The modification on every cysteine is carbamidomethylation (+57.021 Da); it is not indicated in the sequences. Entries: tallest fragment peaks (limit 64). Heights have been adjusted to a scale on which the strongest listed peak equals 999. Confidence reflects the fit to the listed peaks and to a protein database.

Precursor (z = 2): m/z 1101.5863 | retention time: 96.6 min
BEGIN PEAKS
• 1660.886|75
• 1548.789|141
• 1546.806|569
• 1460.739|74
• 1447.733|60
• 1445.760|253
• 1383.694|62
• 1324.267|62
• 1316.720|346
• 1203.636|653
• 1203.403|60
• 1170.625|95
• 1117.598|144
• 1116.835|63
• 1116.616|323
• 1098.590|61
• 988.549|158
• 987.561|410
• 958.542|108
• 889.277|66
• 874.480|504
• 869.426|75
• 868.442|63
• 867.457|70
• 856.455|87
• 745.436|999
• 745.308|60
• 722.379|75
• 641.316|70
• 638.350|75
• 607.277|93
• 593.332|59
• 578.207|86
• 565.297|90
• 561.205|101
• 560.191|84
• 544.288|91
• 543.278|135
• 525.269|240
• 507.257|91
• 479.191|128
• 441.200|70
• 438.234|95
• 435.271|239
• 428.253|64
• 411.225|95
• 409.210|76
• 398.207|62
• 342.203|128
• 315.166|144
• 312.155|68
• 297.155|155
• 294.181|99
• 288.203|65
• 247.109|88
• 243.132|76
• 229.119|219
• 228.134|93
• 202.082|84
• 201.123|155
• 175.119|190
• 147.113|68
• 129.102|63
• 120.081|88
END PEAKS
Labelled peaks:
120.081  Imm-F
175.119  y1
201.123  a2
202.082  internal NS
228.134  internal LN
229.119  b2
243.132  internal EL
288.203  y2
297.155  internal LNS-18
315.166  internal LNS
342.203  b3
428.253  internal LNSI
435.271  y3
438.234  b4-18
525.269  b5-18
543.278  b5
638.350  b6-18
745.436  y6
868.442  b8-18
869.426  b8-17
874.480  y7
987.561  y8
1098.590  y9-18
1203.636  y10
1316.720  y11
1445.760  y12
1546.806  y13
Ranked matches:
1) EVLNSITELSEIEPNVFLR (prob. 0.99)
Share of listed intensity explained: 65% | Protein: Golgi-specific brefeldin A-resistance guanine nucleotide exchange factor 1 (GBF1, Q92538) | Protein positions: 48-66 | Taxon: Homo sapiens | Precursor neutral mass: 2201.158 Da | Order not shown by the fragments: E1-V2, N4-S5, S10-E11, P14-V16

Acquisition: The specimen is from Homo sapiens. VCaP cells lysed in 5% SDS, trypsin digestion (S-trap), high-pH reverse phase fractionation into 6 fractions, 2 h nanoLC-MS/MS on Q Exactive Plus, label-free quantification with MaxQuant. The sample: strain: VCaP; material: prostate cancer cell line. Enzyme used for proteolysis: trypsin. The peptide ions were fragmented by HCD; the mass spectrometer was Q Exactive Plus.